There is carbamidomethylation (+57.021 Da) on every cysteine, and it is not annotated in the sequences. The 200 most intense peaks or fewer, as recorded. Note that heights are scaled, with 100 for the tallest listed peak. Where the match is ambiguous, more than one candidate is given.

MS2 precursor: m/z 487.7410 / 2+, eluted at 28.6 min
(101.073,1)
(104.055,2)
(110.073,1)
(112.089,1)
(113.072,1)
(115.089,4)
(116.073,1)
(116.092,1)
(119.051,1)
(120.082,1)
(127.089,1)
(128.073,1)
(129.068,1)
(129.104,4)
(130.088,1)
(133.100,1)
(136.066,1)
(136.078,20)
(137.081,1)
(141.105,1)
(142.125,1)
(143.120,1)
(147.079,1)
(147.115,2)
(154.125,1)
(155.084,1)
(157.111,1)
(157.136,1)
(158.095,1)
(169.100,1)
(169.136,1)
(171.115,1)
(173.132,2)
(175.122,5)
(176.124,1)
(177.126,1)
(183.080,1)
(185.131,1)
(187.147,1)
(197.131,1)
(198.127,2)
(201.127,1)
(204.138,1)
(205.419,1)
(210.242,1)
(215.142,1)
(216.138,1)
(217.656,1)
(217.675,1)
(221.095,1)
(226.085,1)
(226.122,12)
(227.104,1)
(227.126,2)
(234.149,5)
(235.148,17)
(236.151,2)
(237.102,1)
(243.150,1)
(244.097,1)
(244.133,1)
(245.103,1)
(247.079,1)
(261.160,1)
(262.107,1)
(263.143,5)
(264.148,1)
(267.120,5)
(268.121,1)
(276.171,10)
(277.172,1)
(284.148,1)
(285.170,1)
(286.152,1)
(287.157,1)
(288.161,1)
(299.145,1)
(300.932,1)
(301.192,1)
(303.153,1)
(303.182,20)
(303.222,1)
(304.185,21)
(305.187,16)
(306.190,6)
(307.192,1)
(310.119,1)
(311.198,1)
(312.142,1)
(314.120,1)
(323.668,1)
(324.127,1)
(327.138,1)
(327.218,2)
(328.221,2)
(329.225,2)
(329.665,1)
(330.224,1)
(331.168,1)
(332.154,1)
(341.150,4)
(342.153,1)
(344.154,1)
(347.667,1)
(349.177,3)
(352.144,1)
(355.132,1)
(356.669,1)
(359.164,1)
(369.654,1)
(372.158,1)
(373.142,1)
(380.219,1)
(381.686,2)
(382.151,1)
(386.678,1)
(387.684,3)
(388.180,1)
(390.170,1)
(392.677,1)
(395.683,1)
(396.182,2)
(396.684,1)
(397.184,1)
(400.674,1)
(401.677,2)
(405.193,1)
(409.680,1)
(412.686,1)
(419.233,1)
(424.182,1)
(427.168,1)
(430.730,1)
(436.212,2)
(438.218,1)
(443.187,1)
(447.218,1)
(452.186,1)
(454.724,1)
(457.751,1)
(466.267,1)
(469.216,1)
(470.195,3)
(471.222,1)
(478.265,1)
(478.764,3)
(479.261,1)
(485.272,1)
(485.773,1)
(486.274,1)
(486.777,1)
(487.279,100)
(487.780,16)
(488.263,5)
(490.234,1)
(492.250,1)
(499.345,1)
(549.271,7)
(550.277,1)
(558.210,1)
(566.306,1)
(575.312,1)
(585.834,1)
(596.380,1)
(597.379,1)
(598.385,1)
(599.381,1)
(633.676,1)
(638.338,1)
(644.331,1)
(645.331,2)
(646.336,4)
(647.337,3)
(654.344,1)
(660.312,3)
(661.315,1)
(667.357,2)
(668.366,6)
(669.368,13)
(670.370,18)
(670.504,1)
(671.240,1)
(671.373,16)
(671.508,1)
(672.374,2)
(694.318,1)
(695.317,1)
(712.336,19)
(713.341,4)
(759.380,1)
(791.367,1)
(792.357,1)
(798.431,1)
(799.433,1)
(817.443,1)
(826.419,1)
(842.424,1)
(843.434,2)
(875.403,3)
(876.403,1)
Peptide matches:
- VYYGTDTR - firm
Modified residues: none
Calculated monoisotopic mass: 973.4505 Da
Precursor mass error: +17.4 ppm
Matched intensity: 20%
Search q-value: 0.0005
Interpreted peaks: y1 +R 175.12 | y2 +T 276.17 | y4 +TD 492.25 | y5 +G 549.27 | y6 +Y 712.34 | y6++ 356.67 | y7 +Y 875.40 | b2 +VY 263.14 | y1-H2O 157.11 | y1-NH3 158.10 | y6-H2O++ 347.67 | a2 235.15 | immonium R-NH3 112.09 | immonium Y 136.08 | immonium Y M+1 137.08 | y1 M+1 176.12 | a2 M+1 236.15 | b2 M+1 264.15 | y2 M+1 277.17 | y5 M+1 550.28 | y6 M+1 713.34 | y7 M+1 876.40

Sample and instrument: Proteolysis was carried out with trypsin. For these measurements the instrument was Q Exactive HF-X and fragmentation was done by HCD.